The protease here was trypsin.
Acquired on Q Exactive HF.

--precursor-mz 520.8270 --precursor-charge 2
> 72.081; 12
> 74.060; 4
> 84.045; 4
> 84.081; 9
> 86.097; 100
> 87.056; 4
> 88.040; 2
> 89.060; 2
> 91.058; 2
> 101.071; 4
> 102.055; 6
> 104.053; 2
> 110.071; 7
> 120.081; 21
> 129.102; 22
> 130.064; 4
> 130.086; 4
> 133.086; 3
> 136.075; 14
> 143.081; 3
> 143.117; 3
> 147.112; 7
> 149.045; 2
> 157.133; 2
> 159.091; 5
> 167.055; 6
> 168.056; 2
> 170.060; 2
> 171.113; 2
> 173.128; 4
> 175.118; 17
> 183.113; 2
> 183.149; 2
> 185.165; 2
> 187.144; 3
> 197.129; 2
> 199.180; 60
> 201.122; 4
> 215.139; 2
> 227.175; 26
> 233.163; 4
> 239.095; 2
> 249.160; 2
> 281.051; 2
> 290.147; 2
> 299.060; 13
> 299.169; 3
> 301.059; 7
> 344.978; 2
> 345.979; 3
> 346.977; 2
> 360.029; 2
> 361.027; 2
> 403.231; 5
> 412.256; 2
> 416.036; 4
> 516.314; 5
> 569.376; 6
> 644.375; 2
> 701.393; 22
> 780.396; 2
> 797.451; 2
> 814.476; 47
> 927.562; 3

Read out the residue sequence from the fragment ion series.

Neutral mass 1039.639 Da (precursor m/z 520.8270, 2+).

Stepping through the y ions from the C-terminus, beginning from water plus a proton (19.018):
y1 175.118: +156.100 = R
y2 290.147: +115.029 = D
y3 403.231: +113.084 = L/I
y4 516.314: +113.083 = L/I
y5 644.375: +128.061 = Q
y6 701.393: +57.018 = G
y7 814.476: +113.083 = L/I
y8 927.562: +113.086 = L/I
Delta (MH+ - last y): 113.08 = L/I

Sequence matched: IILGQLIDR (theoretical mass 1039.639 Da). The ladders do not distinguish L from I.

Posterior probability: 99%
Annotation:
86.097	Imm-L/I
199.180	a2
814.476	y7
227.175	b2
701.393	y6
175.118	y1
403.231	y3
516.314	y4
84.045	Imm-Q-NH3
101.071	Imm-Q
299.169	internal-LGQ
927.562	y8
143.117	internal-LG-CO
290.147	y2
644.375	y5
171.113	internal-LG
88.040	Imm-D
797.451	y7-NH3
412.256	internal-ILGQ